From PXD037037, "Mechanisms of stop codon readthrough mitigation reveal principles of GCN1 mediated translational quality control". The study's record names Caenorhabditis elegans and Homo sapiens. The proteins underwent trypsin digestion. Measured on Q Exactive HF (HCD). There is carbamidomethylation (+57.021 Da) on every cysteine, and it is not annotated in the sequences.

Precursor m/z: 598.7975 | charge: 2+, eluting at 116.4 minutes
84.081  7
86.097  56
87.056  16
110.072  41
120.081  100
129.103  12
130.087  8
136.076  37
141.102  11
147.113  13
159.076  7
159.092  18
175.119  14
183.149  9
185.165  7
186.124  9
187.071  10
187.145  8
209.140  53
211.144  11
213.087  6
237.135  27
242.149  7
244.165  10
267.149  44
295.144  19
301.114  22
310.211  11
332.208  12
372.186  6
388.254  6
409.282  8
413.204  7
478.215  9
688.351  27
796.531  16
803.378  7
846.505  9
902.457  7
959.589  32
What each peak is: 84.081 immonium K-NH3 | 86.097 immonium L/I | 120.081 immonium F | 129.103 y1-H2O | 130.087 y1-NH3 | 147.113 y1 | 267.149 a2 | 295.144 b2 | 413.204 internal DPLS | 478.215 y4 | 688.351 y6 | 803.378 y7
Possible identities:
#1 FFVDPLSDEK [near certain]
Mods: none; Intensity explained: 42%; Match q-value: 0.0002; Protein match: NUC153 domain-containing protein (CELE_K07F5.14, Q21298); Location: 345-354